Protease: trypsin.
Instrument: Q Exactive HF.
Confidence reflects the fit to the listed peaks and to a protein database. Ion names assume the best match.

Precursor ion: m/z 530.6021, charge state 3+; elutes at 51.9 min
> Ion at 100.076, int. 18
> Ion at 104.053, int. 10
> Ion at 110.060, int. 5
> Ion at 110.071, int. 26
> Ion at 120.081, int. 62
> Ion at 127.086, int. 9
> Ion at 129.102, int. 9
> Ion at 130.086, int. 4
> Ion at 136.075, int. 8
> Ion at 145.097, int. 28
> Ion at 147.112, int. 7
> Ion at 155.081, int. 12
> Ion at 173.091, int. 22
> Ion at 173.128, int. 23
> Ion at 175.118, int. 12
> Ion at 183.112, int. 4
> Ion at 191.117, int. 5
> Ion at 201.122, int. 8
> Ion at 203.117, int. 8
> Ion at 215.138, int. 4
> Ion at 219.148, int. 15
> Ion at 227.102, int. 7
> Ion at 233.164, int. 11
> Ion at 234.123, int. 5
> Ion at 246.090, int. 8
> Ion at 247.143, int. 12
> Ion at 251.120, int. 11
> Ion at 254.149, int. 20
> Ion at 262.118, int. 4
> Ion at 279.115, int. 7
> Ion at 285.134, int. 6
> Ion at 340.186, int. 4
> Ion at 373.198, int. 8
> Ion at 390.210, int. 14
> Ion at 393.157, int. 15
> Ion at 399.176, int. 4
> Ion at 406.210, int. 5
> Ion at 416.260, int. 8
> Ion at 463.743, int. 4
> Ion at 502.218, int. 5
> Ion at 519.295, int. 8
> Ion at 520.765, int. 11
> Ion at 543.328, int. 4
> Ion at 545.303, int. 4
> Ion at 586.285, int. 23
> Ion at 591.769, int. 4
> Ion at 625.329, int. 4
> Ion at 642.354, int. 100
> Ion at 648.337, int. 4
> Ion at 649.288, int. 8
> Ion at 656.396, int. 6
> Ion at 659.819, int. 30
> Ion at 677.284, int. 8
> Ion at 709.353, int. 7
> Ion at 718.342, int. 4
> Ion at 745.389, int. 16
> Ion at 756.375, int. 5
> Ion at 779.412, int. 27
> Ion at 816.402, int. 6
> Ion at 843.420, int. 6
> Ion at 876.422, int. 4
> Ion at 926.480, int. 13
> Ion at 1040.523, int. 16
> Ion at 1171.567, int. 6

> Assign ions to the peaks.
y1 175.118
y3 416.260
y4 545.303
y5 642.354
y6 779.412
y6++ 390.210
y7 926.480
y7++ 463.743
y8 1040.523
y8++ 520.765
y9 1171.567
y9++ 586.285
y10++ 659.819
y11++ 709.353
b2 173.091
y5-NH3 625.329
b2-H2O 155.081
b3-H2O 254.149
a2 145.097
int TV-CO 173.128
int TV-H2O 183.112
int TV 201.122
int VF-CO 219.148
int PE 227.102
int NF-CO 234.123
int MN 246.090
int VF 247.143
int FM-CO 251.120
int NF 262.118
int FM 279.115
int FH 285.134
int PEL 340.186
int FMN 393.157
int NFH 399.176
imm M 104.053
imm H 110.071
imm F 120.081

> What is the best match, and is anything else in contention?
- ATVFMNFHPELQR [99%]

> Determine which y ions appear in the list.
y1, y3, y4, y5, y6, y7, y8, y9, y10 and y11.

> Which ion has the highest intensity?
The signal at m/z 642.354 is annotated y5: the last 5 residues (PELQR), charge 1+.